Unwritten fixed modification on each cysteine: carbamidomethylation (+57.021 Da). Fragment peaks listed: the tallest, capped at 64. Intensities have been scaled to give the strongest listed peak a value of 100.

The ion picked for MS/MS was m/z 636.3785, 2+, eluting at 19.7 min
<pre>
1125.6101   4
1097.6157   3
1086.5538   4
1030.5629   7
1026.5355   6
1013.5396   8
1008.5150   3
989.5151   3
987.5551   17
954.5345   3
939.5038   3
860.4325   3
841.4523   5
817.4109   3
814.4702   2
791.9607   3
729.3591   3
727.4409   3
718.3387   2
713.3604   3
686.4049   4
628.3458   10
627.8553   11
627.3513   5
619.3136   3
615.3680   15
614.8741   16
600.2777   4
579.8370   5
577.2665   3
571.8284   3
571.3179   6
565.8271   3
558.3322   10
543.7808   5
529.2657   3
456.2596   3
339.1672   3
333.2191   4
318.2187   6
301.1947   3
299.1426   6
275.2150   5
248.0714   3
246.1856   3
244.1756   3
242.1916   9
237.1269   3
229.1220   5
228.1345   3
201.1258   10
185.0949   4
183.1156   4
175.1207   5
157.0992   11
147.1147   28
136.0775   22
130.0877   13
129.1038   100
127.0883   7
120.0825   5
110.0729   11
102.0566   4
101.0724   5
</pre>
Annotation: 147.1147 is y1 | 318.2187 is y2 | 1030.5629 is y9 | 579.8370 is y10++ | 242.1916 is b2 | 529.2657 is b5 | 841.4523 is b8 | 954.5345 is b9 | 129.1038 is y1-H2O | 130.0877 is y1-NH3 | 301.1947 is y2-NH3 | 1013.5396 is y9-NH3 | 571.3179 is y10-NH3++ | 627.8553 is parent-NH3++ | 101.0724 is imm Q
Suggested sequence: LKGDDLQAIK[+43.0058]K
Conf.: good
Other candidates: n/a
Molecular formula: C55H98N16O18
Monoisotopic mass: 1270.7245 Da
Cleavages seen: 6 of 10
Source protein: Heterogeneous nuclear ribonucleoproteins C1/C2 (HNRNPC, P07910)
Position in protein: 188-198
Precursor neutral mass: 1270.742 Da

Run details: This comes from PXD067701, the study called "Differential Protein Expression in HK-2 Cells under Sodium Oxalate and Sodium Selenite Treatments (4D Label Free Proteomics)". The sample analysed here came from Homo sapiens. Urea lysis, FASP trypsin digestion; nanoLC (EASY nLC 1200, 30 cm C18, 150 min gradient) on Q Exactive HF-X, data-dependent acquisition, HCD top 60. Recorded for this sample: strain: HK-2; material: cells. Digested with trypsin. Fragmentation | HCD.